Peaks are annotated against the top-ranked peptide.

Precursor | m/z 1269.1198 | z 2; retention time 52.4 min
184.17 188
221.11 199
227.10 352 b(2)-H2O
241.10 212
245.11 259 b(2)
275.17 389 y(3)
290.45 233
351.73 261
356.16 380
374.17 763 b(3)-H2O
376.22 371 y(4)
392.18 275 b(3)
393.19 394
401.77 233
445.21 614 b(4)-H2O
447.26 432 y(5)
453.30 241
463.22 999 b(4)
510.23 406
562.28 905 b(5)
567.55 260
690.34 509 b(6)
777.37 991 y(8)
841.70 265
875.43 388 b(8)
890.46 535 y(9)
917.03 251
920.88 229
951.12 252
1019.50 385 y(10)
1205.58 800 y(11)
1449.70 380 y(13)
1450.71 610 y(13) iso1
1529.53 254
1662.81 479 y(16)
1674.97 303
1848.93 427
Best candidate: [Acetyl]-TTFAVQNAGGVMIWELSQDATGAK, good
Modifications: acetylation on the N-terminus; Formula: C111H173N29O37S; From protein: chitinase (Fjoh_4175, A5FC89); Location: 285-308; Protein's organism: Flavobacterium johnsoniae; Neutral mass: 2536.225 Da; Residues the ladder does not order: T1-T2, N7-A8, G9-V11, M12-I13, S17-D19, G22-K24

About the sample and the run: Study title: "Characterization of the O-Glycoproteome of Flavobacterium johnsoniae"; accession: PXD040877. The sample was taken from Flavobacterium johnsoniae UW101. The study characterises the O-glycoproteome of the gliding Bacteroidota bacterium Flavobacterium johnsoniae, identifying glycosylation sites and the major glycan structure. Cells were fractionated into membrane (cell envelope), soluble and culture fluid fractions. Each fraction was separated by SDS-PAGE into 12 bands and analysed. Sample details: strain: UW101; extract: SDS-PAGE gel bands, trypsin digest. Cleavage enzyme: trypsin. The instrument used was Orbitrap Fusion Lumos.